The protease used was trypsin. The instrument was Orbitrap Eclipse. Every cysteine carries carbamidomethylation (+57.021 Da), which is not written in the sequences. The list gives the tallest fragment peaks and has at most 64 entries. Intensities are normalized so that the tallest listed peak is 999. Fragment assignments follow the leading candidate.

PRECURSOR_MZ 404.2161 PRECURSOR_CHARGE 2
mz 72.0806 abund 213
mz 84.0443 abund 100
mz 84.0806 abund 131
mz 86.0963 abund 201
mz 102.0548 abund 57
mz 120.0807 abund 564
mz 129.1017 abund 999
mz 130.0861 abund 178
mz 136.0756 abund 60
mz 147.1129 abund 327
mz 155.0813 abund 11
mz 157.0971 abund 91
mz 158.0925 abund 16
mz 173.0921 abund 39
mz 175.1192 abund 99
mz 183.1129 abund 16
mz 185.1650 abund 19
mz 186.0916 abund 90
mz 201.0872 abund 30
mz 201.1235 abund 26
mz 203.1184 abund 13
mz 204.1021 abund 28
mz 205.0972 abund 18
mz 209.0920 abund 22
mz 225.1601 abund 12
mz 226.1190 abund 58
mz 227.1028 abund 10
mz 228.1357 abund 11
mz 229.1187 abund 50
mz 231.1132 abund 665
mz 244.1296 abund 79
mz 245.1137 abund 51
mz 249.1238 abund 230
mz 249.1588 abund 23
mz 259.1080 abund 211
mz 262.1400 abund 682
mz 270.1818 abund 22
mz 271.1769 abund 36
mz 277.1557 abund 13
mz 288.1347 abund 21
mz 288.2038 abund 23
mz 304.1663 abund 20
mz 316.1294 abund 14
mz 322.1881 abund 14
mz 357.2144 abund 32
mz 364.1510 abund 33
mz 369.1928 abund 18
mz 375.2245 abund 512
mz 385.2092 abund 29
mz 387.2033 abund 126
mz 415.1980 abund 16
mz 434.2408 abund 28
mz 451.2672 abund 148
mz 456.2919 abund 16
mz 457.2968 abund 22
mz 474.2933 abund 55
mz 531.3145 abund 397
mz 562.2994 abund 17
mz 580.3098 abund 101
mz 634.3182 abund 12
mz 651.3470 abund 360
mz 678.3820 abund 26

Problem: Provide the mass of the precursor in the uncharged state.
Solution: It is 806.418 Da, since (m/z − 1.00728) × 2 gives that value.

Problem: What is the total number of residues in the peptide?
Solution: Number of residues: 7.

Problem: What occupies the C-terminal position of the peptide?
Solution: Lysine [K].

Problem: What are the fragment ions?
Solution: y(1)-H2O (129.1017), y(2) (262.1400), immonium F (120.0807), y(3) (375.2245), y(5) (531.3145), y(1) (147.1129), a(2) (249.1238), immonium V (72.0806), b(2)-H2O (259.1080), immonium L/I (86.0963), y(1)-NH3 (130.0861), immonium K-NH3 (84.0806), immonium E-H2O (84.0443), GV internal (157.0971), y(2)-H2O (244.1296), a(1) (102.0548), y(4) (474.2933), y(2)-NH3 (245.1137), ID internal (229.1187), y(3)-H2O (357.2144), GVID internal (385.2092), ID-CO internal (201.1235), y(6) (678.3820), GVI internal (270.1818), FGV internal (304.1663), FG internal (205.0972), b(4)-H2O (415.1980), b(3)-H2O (316.1294)

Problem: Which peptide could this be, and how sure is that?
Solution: EFGVIDK
Estimated confidence: 0.99

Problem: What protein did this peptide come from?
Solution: ATP-dependent Clp protease proteolytic subunit (KIW84_030541, A0A9D5AWC5, Pisum sativum), residues 291 to 297.